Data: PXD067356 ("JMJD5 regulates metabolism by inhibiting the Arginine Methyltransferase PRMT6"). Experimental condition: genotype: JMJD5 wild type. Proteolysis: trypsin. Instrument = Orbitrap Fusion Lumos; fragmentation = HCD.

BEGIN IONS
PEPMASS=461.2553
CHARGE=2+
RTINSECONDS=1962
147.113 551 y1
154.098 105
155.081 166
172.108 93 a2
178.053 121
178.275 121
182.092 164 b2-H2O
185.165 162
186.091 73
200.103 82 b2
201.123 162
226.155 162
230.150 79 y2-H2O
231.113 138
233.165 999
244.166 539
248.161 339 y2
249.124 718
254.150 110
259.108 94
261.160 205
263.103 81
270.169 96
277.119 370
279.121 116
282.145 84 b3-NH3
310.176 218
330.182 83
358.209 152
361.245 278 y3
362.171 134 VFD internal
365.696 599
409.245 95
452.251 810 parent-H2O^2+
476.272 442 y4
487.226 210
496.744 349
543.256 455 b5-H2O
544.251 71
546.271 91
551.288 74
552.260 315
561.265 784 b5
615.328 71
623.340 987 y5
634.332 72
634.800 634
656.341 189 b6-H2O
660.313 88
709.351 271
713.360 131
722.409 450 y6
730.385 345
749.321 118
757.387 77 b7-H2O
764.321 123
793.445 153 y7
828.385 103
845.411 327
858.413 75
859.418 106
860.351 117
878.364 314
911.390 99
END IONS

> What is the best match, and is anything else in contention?
  QAVFDLTK (0.99)

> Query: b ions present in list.
b2 and b5.